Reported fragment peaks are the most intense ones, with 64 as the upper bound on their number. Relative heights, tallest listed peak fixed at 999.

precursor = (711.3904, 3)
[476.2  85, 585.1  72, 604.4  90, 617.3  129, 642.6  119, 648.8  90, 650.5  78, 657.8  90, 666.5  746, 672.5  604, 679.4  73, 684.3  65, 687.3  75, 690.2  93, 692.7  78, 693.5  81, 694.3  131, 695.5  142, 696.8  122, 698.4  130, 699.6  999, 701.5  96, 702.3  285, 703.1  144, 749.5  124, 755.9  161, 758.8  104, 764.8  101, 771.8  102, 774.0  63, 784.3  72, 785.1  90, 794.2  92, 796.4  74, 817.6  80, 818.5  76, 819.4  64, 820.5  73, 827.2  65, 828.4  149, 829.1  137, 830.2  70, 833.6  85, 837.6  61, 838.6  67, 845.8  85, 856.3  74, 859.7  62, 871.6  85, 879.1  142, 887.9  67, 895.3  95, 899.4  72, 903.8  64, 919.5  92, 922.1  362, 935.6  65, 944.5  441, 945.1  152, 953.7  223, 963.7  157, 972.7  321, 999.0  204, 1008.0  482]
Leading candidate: IIMTSAPDTGLLTTIKGETAV (99%)
Mass error: +2.2 ppm | Backbone bonds with an ion: 12 of 20
Peak assignments:
[476.2  85 = y5, 585.1  72 = none, 604.4  90 = y6, 617.3  129 = b6, 642.6  119 = none, 648.8  90 = none, 650.5  78 = none, 657.8  90 = b13^2, 666.5  746 = none, 672.5  604 = none, 679.4  73 = none, 684.3  65 = none, 687.3  75 = none, 690.2  93 = none, 692.7  78 = none, 693.5  81 = none, 694.3  131 = none, 695.5  142 = none, 696.8  122 = none, 698.4  130 = none, 699.6  999 = b14-H2O^2, 701.5  96 = none, 702.3  285 = none, 703.1  144 = none, 749.5  124 = none, 755.9  161 = none, 758.8  104 = y15^2, 764.8  101 = none, 771.8  102 = none, 774.0  63 = none, 784.3  72 = none, 785.1  90 = none, 794.2  92 = y16^2, 796.4  74 = none, 817.6  80 = none, 818.5  76 = none, 819.4  64 = none, 820.5  73 = none, 827.2  65 = none, 828.4  149 = none, 829.1  137 = none, 830.2  70 = none, 833.6  85 = none, 837.6  61 = y17^2, 838.6  67 = none, 845.8  85 = none, 856.3  74 = none, 859.7  62 = none, 871.6  85 = none, 879.1  142 = none, 887.9  67 = y18^2, 895.3  95 = none, 899.4  72 = none, 903.8  64 = none, 919.5  92 = y9, 922.1  362 = b18^2, 935.6  65 = none, 944.5  441 = none, 945.1  152 = none, 953.7  223 = y19^2, 963.7  157 = none, 972.7  321 = b19^2, 999.0  204 = none, 1008.0  482 = b20^2]

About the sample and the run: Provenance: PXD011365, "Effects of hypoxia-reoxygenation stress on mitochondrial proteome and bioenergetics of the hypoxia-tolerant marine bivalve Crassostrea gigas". The sample was obtained from Magallana gigas. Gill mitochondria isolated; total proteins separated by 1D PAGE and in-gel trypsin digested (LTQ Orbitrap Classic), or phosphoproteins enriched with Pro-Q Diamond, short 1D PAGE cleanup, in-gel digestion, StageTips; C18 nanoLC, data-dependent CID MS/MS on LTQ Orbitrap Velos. Recorded for this sample: material: gill mitochondria. Enzyme: trypsin. How were the ions fragmented? By CID. MS2 resolution: low (0.5 m/z tolerance).